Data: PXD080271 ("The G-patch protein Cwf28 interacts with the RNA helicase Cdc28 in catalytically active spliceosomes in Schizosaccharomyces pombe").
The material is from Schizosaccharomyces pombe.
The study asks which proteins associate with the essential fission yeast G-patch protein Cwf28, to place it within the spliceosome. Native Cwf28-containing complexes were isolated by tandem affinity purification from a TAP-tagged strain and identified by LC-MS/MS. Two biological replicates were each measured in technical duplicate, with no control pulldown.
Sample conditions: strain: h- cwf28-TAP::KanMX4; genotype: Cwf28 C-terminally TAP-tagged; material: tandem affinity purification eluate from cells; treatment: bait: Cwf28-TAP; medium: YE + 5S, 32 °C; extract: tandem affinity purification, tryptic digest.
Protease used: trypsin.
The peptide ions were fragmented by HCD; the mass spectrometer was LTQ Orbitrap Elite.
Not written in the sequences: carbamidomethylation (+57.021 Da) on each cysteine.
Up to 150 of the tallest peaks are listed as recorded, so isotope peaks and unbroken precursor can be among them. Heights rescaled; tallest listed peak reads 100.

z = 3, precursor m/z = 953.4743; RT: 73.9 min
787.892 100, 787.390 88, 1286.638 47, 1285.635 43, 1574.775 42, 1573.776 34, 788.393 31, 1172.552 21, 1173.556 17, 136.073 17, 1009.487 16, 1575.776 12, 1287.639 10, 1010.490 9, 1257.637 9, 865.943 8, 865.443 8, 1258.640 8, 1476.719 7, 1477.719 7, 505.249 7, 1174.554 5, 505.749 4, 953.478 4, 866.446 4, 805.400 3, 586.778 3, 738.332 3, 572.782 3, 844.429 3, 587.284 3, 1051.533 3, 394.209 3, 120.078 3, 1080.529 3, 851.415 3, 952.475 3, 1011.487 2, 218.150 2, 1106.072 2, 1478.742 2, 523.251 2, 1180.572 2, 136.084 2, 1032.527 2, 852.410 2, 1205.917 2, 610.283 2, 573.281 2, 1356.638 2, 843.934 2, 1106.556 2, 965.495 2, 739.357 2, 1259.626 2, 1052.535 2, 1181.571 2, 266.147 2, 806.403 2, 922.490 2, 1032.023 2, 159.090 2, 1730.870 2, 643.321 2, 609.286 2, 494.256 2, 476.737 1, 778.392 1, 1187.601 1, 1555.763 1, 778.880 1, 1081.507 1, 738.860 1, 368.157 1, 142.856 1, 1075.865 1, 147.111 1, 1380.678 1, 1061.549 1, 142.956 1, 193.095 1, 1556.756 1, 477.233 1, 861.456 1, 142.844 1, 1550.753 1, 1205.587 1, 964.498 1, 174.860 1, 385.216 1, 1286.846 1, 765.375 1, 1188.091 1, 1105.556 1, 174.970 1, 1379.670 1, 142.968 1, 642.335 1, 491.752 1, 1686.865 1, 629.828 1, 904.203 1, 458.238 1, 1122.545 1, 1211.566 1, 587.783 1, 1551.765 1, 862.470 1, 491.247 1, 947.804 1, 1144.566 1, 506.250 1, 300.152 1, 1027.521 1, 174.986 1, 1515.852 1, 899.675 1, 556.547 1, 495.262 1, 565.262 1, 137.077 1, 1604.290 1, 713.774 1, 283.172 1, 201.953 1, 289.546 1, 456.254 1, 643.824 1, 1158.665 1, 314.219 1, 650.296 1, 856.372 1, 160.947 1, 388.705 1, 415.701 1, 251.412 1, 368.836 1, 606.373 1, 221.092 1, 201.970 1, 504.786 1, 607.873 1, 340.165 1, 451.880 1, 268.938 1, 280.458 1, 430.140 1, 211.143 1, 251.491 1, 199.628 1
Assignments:
  120.078 imm. F
  136.073 imm. Y
  137.077 imm. Y isotope
  147.111 y(1)
  159.090 imm. W
  193.095 internal-GY-CO
  211.143 internal-IP
  218.150 y(2)
  221.092 internal-GY
  266.147 internal-PPA
  300.152 internal-LDA
  368.157 internal-YFG
  385.216 b(3)
  394.209 internal-PPAQ
  456.254 b(4)
  476.737 b(7)++
  494.256 y(4)
  495.262 y(4) isotope
  505.249 b(8)++
  505.749 b(8)++ isotope
  506.250 b(8)++ 2nd isotope
  523.251 internal-PPAQE
  586.778 b(9)++
  587.284 b(9)++ isotope
  587.783 b(9)++ 2nd isotope
  609.286 y(5)
  610.283 internal-PPAQES
  642.335 b(5)
  643.321 b(10)++
  643.824 b(10)++ isotope
  738.332 y(6)
  738.860 y(13)++
  739.357 y(13)++ isotope
  778.392 y(14)-H2O++
  778.880 y(14)-NH3++
  787.390 y(14)++
  787.892 y(14)++ isotope
  788.393 y(14)++ 2nd isotope
  805.400 b(6)
  806.403 b(6) isotope
  843.934 y(15)++
  844.429 y(15)++ isotope
  851.415 y(7)
  947.804 prec-NH3+++
  953.478 prec+++
  964.498 y(8)
  1009.487 b(8)
  1010.490 b(8) isotope
  1011.487 b(8) 2nd isotope
  1027.521 y(18)++
  1051.533 y(9)
  1052.535 y(9) isotope
  1172.552 b(9)
  1173.556 b(9) isotope
  1174.554 b(9) 2nd isotope
  1180.572 y(10)
  1181.571 y(10) isotope
  1257.637 a(10)
  1258.640 a(10) isotope
  1285.635 b(10)
  1286.638 b(10) isotope
  1287.639 b(10) 2nd isotope
  1356.638 b(23)++
  1379.670 y(12)
  1380.678 y(12) isotope
  1476.719 y(13)
  1477.719 y(13) isotope
  1555.763 y(14)-H2O
  1556.756 y(14)-H2O isotope
  1573.776 y(14)
  1574.775 y(14) isotope
  1575.776 y(14) 2nd isotope
  1686.865 y(15)
Plausible peptides:
  RLDAWYFGYIPPAQESLLEDFEAK, almost certain
Modifications: none
Molecular formula: C135H192N30O39
Calculated mass: 2857.3963 Da
Precursor error: +1.7 ppm
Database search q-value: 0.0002
Species: Schizosaccharomyces pombe
Precursor neutral mass: 2857.401 Da
Residues the ladder does not order: R1-D3, A13-Q14, F21-E22